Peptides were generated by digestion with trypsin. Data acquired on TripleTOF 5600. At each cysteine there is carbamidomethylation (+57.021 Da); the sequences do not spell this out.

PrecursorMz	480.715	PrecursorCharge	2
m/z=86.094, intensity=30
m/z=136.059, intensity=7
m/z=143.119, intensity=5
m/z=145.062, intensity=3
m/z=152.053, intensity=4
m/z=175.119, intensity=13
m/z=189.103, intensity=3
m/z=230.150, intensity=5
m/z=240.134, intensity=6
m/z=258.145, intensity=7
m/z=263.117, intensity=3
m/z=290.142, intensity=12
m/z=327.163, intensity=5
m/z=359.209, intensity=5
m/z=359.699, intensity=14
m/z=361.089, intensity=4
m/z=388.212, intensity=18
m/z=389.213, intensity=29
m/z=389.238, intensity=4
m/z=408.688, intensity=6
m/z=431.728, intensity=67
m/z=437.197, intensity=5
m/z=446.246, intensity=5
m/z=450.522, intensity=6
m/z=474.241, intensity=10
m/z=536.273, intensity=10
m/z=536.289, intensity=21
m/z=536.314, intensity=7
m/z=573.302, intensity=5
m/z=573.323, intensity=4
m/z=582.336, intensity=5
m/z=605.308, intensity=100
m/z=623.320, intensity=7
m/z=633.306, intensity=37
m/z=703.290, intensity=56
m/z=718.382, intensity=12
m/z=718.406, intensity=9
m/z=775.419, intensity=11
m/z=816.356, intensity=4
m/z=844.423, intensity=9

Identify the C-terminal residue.
Arginine, written R.

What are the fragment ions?
Imm-L/I = 86.094; b2 = 145.062; y1 = 175.119; a3 = 230.150; b3-H2O = 240.134; b3 = 258.145; y2 = 290.142; b4-H3PO4 = 327.163; y6-H3PO4++ = 359.699; y7-H3PO4++ = 388.212; y3 = 389.213; y6++ = 408.688; p-H3PO4++ = 431.728; y7++ = 437.197; b5-H3PO4 = 474.241; y4 = 536.289; b6-H3PO4 = 573.302; y5-H3PO4 = 605.308; y5 = 703.290; y6-H3PO4 = 718.382; y7-H3PO4 = 775.419; y6 = 816.356

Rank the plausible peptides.
SGIS[Phospho]FVDR, confident

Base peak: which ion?
It is y5-H3PO4 at m/z 605.308: the last 5 residues (SFVDR), charge 1+ after loss of phosphoric acid.

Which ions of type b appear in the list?
b2 and b3.

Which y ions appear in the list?
y1, y2, y3, y4, y5, y6 and y7.

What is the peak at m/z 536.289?
m/z: 536.289 | Ion: y4 | Description: the last 4 residues (FVDR), charge 1+